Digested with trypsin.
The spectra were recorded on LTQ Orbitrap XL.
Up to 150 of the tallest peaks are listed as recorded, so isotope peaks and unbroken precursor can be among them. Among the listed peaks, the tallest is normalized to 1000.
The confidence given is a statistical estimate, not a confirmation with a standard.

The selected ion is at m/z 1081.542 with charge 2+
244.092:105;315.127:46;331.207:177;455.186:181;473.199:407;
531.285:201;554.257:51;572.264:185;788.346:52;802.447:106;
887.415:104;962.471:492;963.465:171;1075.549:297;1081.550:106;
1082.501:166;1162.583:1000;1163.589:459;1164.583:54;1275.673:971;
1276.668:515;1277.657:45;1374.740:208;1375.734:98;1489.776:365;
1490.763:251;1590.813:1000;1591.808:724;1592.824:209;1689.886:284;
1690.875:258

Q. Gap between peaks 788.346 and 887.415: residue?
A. For a gap of 99.069, the match is valine (V), with residue mass 99.068.

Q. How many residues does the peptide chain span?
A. Its length is 21 residues.

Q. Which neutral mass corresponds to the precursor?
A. 2161.069 Da, obtained as 2 × (m/z − 1.00728).

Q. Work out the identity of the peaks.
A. 244.092 (internal DQ); 315.127 (internal ADQ); 331.207 (y3); 455.186 (b5-H2O); 473.199 (b5); 531.285 (y5); 554.257 (b6-H2O); 572.264 (b6); 788.346 (b8); 802.447 (y8); 887.415 (b9); 962.471 (y9); 1075.549 (y10); 1162.583 (y11); 1163.589 (y11 iso1); 1164.583 (y11 iso2); 1275.673 (y12); 1276.668 (y12 iso1); 1374.740 (y13); 1375.734 (y13 iso1); 1489.776 (y14); 1590.813 (y15); 1591.808 (y15 iso1); 1592.824 (y15 iso2); 1689.886 (y16)

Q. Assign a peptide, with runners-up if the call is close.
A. SADQAVTDVLSLC(cam)SALAEGVR (0.99)

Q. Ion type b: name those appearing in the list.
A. b5, b6, b8 and b9.

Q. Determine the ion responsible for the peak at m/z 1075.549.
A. The peak at m/z 1075.549 is assigned to y10, which represents the last 10 residues (LCSALAEGVR), charge 1+.

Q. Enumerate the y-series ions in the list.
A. y3, y5, y8, y9, y10, y11, y12, y13, y14, y15 and y16.

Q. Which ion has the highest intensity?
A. m/z 1162.583, ion y11, the last 11 residues (SLCSALAEGVR), charge 1+.